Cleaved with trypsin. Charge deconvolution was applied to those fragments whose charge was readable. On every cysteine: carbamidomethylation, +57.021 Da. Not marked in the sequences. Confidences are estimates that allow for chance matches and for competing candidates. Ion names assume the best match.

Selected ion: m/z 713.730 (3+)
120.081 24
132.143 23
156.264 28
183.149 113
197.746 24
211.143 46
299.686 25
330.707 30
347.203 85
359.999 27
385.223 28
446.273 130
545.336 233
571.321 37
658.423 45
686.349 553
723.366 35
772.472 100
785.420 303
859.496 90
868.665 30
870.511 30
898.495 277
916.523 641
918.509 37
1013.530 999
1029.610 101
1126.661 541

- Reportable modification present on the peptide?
  No, none.

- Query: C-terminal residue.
  Residue: arginine (R).

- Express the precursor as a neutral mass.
  2138.168 Da. Working: subtract the proton mass 1.00728 from the m/z, then multiply by 3.

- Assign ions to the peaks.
  y3 +ATR	347.203
y4 +V	446.273
y5 +V	545.336
y6 +I	658.423
y7 +N	772.472
y8 +S	859.496
y9 +G	916.523
y10 +L	1029.610
y11 +P	1126.661
b3 +RID	385.223
b5 +SV	571.321
b6 +D	686.349
b7 +V	785.420
b8 +L	898.495
b9 +D	1013.530
a8	870.511
internal-PL-CO	183.149
internal-PL	211.143

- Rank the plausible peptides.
  RIDSVDVLDPLGSNIVVATR
Conf.: very strong, 99%
Close rivals: none

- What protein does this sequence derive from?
  NADH-ubiquinone oxidoreductase 75 kDa subunit, mitochondrial (LOC118271651, A0A9R0D7M0, Spodoptera frugiperda), residues 255 to 274; number of other genes with the same peptide: 3.

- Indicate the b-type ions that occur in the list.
  b3, b5, b6, b7, b8 and b9.

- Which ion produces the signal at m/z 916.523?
  That peak, m/z 916.523, is y9: the last 9 residues (GSNIVVATR), charge 1+.